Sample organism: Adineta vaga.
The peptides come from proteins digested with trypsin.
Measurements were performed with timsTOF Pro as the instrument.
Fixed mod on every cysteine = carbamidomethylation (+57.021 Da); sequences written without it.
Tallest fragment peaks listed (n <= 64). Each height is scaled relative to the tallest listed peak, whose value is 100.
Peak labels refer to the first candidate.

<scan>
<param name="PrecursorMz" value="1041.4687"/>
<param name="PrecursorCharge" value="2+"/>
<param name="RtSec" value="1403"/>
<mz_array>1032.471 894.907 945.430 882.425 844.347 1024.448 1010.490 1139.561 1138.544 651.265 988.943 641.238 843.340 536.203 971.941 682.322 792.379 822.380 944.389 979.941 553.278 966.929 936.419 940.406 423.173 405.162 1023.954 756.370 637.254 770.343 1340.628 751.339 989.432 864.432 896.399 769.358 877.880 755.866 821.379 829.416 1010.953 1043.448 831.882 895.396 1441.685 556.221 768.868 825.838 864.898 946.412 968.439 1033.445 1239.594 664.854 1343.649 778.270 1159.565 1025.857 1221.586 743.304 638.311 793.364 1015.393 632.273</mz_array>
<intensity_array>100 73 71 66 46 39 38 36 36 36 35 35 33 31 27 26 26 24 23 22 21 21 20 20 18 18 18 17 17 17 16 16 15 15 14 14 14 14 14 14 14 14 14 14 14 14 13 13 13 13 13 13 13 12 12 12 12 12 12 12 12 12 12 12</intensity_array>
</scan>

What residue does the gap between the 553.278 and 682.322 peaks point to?
A residue mass of 129.043, that of glutamate (E), matches the observed gap of 129.044.

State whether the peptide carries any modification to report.
The answer is no.

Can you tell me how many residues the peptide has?
It has 19 residues.

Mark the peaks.
y4 at 423.173 | y6 +SM at 641.238 | y8 +TT at 843.340 | y9 +T at 944.389 | b5 at 553.278 | b6 +E at 682.322 | b7 +S at 769.358 | b8 +I at 882.425 | b9 +Q at 1010.490 | b10 +Q at 1138.544 | b11 +T at 1239.594 | b12 +T at 1340.628 | b13 +T at 1441.685 | b16^2 +SME at 894.907 | b17^2 +T at 945.430 | b18^2 +S at 988.943 | y4-18 at 405.162 | y5-18 at 536.203 | y17-17^2 at 940.406 | b7-18 at 751.339 | b8-18 at 864.432 | b11-18 at 1221.586 | b14-18^2 at 755.866 | b15-18^2 at 821.379 | b17-18^2 at 936.419 | b18-18^2 at 979.941 | parent-18^2 at 1032.471 | b14-18^2 iso1 at 756.370

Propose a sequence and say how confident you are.
GKHTEESIQQTTTSMETSS
How sure: 0.99